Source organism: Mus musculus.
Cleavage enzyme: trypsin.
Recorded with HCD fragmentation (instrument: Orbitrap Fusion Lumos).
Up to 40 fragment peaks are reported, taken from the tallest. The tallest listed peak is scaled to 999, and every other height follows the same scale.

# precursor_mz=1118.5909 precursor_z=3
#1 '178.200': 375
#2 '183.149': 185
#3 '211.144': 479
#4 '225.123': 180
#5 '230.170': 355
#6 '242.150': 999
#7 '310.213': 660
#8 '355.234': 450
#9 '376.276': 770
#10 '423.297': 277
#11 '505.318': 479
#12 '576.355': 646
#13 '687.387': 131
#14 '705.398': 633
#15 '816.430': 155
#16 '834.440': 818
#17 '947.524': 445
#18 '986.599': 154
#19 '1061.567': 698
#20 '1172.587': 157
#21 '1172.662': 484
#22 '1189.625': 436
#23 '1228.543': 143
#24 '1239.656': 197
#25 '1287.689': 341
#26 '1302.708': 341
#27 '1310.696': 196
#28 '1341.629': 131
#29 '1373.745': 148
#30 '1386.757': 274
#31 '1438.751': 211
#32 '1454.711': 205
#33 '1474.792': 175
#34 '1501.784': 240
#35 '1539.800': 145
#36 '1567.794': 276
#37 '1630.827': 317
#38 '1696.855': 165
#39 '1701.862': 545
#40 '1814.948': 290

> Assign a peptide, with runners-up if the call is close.
IQLLEEELDRAQEQLATALQNLEEAEK(tmt)
Certainty: confident, 99%
Other candidates: n/a

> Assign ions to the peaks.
{"225.123": "b2-NH3", "230.170": "whole tag", "242.150": "b2", "355.234": "b3", "376.276": "y1", "505.318": "y2", "576.355": "y3", "687.387": "y4-H2O", "705.398": "y4", "816.430": "y5-H2O", "834.440": "y5", "947.524": "y6", "1061.567": "y7", "1189.625": "y8", "1239.656": "b10", "1302.708": "y9", "1310.696": "b11", "1373.745": "y10", "1438.751": "b12", "1474.792": "y11", "1539.800": "a13", "1567.794": "b13"}